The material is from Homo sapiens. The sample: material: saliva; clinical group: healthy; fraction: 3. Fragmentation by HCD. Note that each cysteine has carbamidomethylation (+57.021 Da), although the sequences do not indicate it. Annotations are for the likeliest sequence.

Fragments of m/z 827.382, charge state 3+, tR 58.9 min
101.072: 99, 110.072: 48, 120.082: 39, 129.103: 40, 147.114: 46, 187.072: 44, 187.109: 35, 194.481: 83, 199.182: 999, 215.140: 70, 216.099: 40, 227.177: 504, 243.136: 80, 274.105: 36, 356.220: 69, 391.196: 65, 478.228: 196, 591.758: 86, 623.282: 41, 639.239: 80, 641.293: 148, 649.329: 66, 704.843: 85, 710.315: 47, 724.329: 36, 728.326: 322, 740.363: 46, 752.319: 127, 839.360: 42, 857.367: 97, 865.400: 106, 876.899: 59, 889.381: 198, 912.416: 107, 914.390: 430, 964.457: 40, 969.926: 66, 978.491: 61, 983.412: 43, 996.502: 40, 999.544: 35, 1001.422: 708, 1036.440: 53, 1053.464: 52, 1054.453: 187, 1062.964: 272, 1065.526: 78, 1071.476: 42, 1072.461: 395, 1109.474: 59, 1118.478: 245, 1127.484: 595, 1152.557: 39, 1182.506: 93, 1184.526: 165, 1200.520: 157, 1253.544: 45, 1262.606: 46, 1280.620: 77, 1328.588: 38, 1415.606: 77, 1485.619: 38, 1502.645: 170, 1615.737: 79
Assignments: imm Q (101.072); imm H (110.072); int EG (187.072); a2 (199.182); int LE-CO (215.140); int SQ (216.099); b2 (227.177); int LE (243.136); int SGQ(+0.98) (274.105); b3 (356.220); y3 (391.196); y4 (478.228); y11-H2O++ (591.758); y5-H2O (623.282); y5 (641.293); b13++ (704.843); y6-H2O (710.315); y6 (728.326); b14++ (740.363); y7-H2O (839.360); y7 (857.367); y17++ (912.416); y8 (914.390); y18++ (969.926); b9 (978.491); y9-H2O (983.412); y9 (1001.422); y10-H2O (1054.453); y20++ (1062.964); b10 (1065.526); y10 (1072.461); y21-H2O++ (1118.478); y21++ (1127.484); b11 (1152.557); y11-H2O (1182.506); y11 (1200.520); b12-H2O (1262.606); b12 (1280.620); y12 (1328.588); y13 (1415.606); y14-NH3 (1485.619); y14 (1502.645); y15 (1615.737)
Ranked matches:
1) LLEGEDAHLSSQQASGQ(+0.98)SYSSRE: confident, 99%
Modifications: deamidation on Q17; Formula: C101H158N30O43; Matched intensity: 83%; Cleavages seen: 17 of 22; Observed mass: 2479.124 Da; Order not fixed by the main ion series: G4-E5, A7-H8, S21-E23